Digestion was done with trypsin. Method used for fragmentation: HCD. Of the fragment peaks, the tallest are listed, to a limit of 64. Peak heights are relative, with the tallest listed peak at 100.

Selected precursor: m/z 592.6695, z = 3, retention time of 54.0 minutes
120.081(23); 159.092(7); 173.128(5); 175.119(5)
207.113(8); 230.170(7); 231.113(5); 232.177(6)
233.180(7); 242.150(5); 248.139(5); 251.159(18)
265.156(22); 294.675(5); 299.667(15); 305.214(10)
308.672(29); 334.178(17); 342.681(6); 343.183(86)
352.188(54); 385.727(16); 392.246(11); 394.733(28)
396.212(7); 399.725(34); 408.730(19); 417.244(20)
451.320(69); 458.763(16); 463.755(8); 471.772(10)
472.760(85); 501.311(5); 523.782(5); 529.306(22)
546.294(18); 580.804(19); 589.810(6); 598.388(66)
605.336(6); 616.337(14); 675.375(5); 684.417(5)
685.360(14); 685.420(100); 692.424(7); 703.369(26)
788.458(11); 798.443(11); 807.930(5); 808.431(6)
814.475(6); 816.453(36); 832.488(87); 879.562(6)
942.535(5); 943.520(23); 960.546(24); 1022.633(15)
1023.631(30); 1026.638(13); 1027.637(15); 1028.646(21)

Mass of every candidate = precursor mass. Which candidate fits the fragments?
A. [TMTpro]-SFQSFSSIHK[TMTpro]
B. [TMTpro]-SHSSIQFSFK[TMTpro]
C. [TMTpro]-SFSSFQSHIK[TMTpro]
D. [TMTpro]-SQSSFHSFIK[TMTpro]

The answer is [TMTpro]-SHSSIQFSFK[TMTpro], option B. Ion matches (b and y): 2 for A, 17 for B, 2 for C and 2 for D.

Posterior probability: 99%
Peaks accounted for: y3 = 685.420 | y4 = 832.488 | b4-H2O^2+ = 343.183 | b6^2+ = 472.760 | y1 = 451.320 | y2 = 598.388 | b4^2+ = 352.188 | b5 = 816.453 | b5-H2O^2+ = 399.725 | b3^2+ = 308.672 | b4 = 703.369 | y5 = 960.546 | imm(F) = 120.081 | y5-NH3 = 943.520 | b2 = 529.306 | b2^2+ = 265.156 | b8-H2O^2+ = 580.804 | b5^2+ = 408.730 | b7^2+ = 546.294 | b3-H2O^2+ = 299.667 | b3 = 616.337 | b4-H2O = 685.360 | b1 = 392.246 | a5 = 788.458 | b5-H2O = 798.443 | intact tag = 305.214 | y5-H2O^2+ = 471.772 | b6-H2O^2+ = 463.755 | y4-H2O = 814.475 | b8^2+ = 589.810 | internal IQ = 242.150 | y5-H2O = 942.535 | a4 = 675.375 | a2 = 501.311